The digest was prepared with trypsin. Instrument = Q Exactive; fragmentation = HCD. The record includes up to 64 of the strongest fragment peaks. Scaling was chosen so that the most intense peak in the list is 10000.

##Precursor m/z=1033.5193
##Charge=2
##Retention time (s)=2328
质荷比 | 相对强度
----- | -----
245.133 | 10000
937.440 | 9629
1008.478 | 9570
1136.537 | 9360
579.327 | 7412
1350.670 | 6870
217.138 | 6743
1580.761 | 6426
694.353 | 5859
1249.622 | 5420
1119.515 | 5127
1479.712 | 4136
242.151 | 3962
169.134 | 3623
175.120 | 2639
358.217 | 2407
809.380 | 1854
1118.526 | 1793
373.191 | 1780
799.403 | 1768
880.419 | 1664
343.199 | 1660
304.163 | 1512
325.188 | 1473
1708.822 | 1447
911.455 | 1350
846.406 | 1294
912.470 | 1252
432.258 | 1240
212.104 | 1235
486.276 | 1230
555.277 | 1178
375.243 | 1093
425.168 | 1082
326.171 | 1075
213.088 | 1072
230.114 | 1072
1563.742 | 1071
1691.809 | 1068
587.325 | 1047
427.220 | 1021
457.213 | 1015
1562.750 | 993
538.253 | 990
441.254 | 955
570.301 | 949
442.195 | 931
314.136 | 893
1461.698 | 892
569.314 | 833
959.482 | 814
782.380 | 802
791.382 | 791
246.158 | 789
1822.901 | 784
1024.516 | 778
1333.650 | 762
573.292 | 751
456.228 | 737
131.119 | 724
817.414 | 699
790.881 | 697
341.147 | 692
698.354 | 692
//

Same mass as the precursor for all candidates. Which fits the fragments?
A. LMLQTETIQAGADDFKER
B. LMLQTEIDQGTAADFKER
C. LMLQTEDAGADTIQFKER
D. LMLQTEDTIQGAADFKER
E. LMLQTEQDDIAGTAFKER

LMLQTETIQAGADDFKER, listed as A. The b and y ions that match come to 22 for A, 15 for B, 14 for C, 15 for D and 14 for E.

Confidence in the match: confident, 99%
Ion assignments:
y_1 +R: 175.120
y_2 +E: 304.163
y_3 +K: 432.258
y_4 +F: 579.327
y_5 +D: 694.353
y_6 +D: 809.380
y_7 +A: 880.419
y_8 +G: 937.440
y_9 +A: 1008.478
y_10 +Q: 1136.537
y_11 +I: 1249.622
y_12 +T: 1350.670
y_13 +E: 1479.712
y_14 +T: 1580.761
y_14^2+: 790.881
y_15 +Q: 1708.822
y_16^2+ +L: 911.455
b_2 +LM: 245.133
b_3 +L: 358.217
b_4 +Q: 486.276
b_5 +T: 587.325
b_7 +ET: 817.414
y_10-H2O: 1118.526
y_10-NH3: 1119.515
y_12-NH3: 1333.650
y_13-H2O: 1461.698
y_14-H2O: 1562.750
y_14-NH3: 1563.742
y_15-NH3^2+: 846.406
b_5-H2O: 569.314
b_5-NH3: 570.301
b_6-H2O: 698.354
b_7-H2O: 799.403
a_2: 217.138
precursor-H2O^2+: 1024.516
int. QT-H2O: 212.104
int. QT: 230.114
int. LQ: 242.151
int. LQT-H2O: 325.188
int. LQT: 343.199
int. MLQ: 373.191
y_14^2+ isotope: 791.382